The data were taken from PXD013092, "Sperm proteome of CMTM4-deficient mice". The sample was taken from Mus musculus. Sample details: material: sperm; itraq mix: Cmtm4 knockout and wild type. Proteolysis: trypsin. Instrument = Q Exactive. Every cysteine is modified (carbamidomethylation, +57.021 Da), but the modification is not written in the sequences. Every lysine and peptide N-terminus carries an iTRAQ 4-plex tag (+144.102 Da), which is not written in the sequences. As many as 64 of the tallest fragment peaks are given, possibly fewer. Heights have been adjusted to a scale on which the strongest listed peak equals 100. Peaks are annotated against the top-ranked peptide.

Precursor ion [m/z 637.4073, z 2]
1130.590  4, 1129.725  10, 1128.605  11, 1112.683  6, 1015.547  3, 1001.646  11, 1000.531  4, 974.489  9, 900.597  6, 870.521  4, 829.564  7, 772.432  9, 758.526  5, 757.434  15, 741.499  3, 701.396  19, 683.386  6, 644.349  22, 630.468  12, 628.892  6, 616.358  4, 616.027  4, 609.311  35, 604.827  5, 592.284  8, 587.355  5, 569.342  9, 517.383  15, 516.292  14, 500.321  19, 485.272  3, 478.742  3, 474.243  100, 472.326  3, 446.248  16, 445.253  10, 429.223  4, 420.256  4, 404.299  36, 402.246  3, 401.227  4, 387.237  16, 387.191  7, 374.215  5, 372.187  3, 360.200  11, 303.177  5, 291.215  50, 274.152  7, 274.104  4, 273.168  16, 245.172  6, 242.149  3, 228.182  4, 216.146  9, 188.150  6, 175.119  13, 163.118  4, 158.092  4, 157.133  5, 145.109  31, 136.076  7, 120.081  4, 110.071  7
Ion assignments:
- y1 +K, 291.215
- y2 +L, 404.299
- y3 +I, 517.383
- y4 +L, 630.468
- y5 +Q, 758.526
- y6 +A, 829.564
- y7 +A, 900.597
- y8 +T, 1001.646
- b1 +Q, 273.168
- b2 +T, 374.215
- b3 +A, 445.253
- b4 +A, 516.292
- b5 +Q, 644.349
- b6 +L, 757.434
- b7 +I, 870.521
- y5-17, 741.499
- a1, 245.172
- a5, 616.358
- precursor-17^2+, 628.892
- int(TAAQ), 372.187
- whole tag, 145.109
Best candidate: QTAAQLILK (confidence 0.99)
Calculated mass: 1272.8009 Da
Explained intensity: 40%
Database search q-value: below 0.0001
From protein: Core histone macro-H2A.1 (Macroh2a1, Q9QZQ8)
Location: 321-329
Taxon: Mus musculus
Order not shown by the fragments: none